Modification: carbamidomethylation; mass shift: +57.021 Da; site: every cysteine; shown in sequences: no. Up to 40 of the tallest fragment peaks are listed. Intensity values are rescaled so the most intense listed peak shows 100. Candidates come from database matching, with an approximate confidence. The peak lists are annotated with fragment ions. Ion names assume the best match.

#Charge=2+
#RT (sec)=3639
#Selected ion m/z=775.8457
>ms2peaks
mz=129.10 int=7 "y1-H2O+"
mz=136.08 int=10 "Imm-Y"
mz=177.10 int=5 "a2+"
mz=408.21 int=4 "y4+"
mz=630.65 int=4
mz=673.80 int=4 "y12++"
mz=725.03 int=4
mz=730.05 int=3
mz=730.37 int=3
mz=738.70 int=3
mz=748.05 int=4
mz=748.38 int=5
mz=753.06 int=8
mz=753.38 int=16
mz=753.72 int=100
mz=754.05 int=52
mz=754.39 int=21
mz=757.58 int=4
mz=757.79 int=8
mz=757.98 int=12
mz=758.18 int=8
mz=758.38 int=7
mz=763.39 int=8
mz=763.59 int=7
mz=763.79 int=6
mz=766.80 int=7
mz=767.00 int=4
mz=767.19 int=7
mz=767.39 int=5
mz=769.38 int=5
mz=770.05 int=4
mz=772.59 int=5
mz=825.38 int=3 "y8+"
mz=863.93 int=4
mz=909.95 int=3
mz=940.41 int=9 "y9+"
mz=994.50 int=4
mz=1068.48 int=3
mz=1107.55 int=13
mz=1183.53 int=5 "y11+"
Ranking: {"GFYDKDSSGWSSSK": 0.90}
PTMs: none | Monoisotopic mass: 1549.6685 Da | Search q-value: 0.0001 | Source protein: ATP-dependent RNA helicase DDX3X (DDX3X, O00571) | Location: 51-64 | Protein's organism: Homo sapiens | Precursor neutral mass: 1549.677 Da

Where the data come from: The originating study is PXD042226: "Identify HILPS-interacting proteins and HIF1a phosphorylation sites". organism=Homo sapiens. The protease used was trypsin. The instrument was Q Exactive, and the fragmentation method was HCD.